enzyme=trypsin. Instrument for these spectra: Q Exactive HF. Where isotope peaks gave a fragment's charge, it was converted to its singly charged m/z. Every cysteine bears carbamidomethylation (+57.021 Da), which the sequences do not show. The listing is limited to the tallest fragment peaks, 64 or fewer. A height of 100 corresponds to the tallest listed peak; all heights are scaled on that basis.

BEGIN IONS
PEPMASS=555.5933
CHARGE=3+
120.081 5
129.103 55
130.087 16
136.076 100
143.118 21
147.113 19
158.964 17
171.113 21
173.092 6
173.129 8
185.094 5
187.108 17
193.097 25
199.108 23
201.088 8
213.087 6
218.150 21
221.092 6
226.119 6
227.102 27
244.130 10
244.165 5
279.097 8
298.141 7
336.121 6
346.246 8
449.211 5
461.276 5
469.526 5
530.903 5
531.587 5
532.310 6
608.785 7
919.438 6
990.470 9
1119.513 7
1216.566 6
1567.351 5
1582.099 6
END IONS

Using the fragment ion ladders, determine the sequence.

A neutral mass of 1663.758 Da follows from the precursor at m/z 555.5933 with charge 3+.

y series (read from the C-terminus; start 19.018, water plus a proton):
y1 147.113: +128.095 = K
y2 218.150: +71.037 = A
y3 346.246: +128.096 = K
y4 461.276: +115.030 = D
y5 532.310: +71.034 = A
y? 919.438: +387.128 = unidentified residues
y? 990.470: +71.032 = A
y? 1119.513: +129.043 = E
y? 1216.566: +97.053 = P
Beyond the last y ion, up to the whole peptide (MH+): 448.20 = unidentified residues

b series read N-terminus first; origin at a proton (1.007):
b2 171.113: +170.106 = a gap that fits A + V, or G + L/I (order open)
b4 449.211: +278.098 = a gap that fits D + Y, or F + M (order open)

Combined: {170.106}{278.098}PEA{387.128}ADKAK. These steps give only the mass of each gap.

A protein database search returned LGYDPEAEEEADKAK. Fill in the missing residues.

170.106 Da is LG, whose residues add up to 170.106.
278.098 Da is YD, whose residues add up to 278.090.
387.128 Da is EEE, whose residues add up to 387.128.
Its calculated mass is 1663.758 Da, and the precursor gives 1663.758.

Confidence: very high
Annotation: [(129.103, "y1-H2O"), (130.087, "y1-NH3"), (136.076, "Y immonium"), (143.118, "a2"), (147.113, "y1"), (171.113, "b2"), (173.092, "internal EA-CO"), (185.094, "internal DP-CO"), (193.097, "internal GY-CO"), (199.108, "internal PE-CO"), (201.088, "internal EA"), (213.087, "internal DP"), (218.150, "y2"), (221.092, "internal GY"), (227.102, "internal PE"), (244.130, "internal DK"), (279.097, "internal YD"), (298.141, "internal PEA"), (336.121, "internal GYD"), (346.246, "y3"), (449.211, "b4"), (461.276, "y4"), (532.310, "y5"), (608.785, "y11 2+"), (919.438, "y8"), (990.470, "y9"), (1119.513, "y10"), (1216.566, "y11")]